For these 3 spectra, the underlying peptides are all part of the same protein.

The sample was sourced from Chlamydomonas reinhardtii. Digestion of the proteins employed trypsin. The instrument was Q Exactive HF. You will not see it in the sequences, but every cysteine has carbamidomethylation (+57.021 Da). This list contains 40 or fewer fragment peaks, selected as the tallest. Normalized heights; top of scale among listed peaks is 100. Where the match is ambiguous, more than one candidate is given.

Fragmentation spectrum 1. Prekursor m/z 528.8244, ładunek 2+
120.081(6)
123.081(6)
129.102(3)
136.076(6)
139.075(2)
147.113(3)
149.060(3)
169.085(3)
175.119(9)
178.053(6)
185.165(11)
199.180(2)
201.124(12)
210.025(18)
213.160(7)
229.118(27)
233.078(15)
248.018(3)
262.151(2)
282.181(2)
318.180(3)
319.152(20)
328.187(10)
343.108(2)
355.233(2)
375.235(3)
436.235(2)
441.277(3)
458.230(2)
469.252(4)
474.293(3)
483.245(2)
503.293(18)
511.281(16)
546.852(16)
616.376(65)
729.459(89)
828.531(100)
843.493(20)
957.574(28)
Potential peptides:
  VEVLLQLSR	almost certain, 99%
Identified fragments:
mz,ion
175.119,y1
185.165,int. VL-CO
201.124,a2
213.160,int. VL
229.118,b2
262.151,y2
328.187,b3
355.233,int. LLQ
375.235,y3
503.293,y4
616.376,y5
729.459,y6
828.531,y7
957.574,y8

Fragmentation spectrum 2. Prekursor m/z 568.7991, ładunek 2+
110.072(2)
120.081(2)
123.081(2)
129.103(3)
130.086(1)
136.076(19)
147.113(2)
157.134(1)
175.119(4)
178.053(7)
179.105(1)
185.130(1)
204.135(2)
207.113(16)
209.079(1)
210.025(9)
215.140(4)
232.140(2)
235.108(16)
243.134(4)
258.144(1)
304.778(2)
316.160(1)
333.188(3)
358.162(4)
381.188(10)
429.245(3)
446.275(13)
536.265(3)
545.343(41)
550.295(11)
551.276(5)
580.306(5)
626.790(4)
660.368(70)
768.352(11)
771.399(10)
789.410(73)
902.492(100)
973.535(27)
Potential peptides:
  YALEDVLTGR	almost certain, 99%
Identified fragments:
mz,ion
136.076,Y immonium
157.134,int. AL-CO
175.119,y1
185.130,int. AL
207.113,a2
215.140,int. LT
232.140,y2
235.108,b2
243.134,int. LE
316.160,y3-NH3
333.188,y3
358.162,int. LED
429.245,y4-NH3
446.275,y4
545.343,y5
660.368,y6
771.399,y7-H2O
789.410,y7
902.492,y8
973.535,y9

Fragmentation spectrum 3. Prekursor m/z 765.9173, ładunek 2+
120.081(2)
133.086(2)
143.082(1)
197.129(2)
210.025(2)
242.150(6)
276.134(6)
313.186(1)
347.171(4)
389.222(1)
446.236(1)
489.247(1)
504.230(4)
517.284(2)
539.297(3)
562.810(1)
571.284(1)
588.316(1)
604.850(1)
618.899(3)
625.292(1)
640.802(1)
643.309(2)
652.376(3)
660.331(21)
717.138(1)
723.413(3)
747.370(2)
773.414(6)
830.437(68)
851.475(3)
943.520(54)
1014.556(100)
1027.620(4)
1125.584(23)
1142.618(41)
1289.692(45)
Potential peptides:
  AAVFQALGIRPDTTA	almost certain, 99%
Identified fragments:
mz,ion
120.081,F immonium
143.082,b2
242.150,b3
276.134,int. FQ
313.186,int. QAL
347.171,int. FQA
389.222,b4
504.230,y5
517.284,b5
562.810,y11-H2O(2+)
571.284,b6-NH3
588.316,b6
643.309,y6-NH3
660.331,y6
773.414,y7
830.437,y8
943.520,y9
1014.556,y10
1027.620,b10
1125.584,y11-NH3
1142.618,y11
1289.692,y12

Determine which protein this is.
Uncharacterized protein (CHLRE_10g420000v5, A0A2K3D943).

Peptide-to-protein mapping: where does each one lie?
VEVLLQLSR (53-61), YALEDVLTGR (125-134), AAVFQALGIRPDTTA (165-179).

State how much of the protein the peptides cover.
The peptides cover 34 of the 179 residues, i.e. 19%.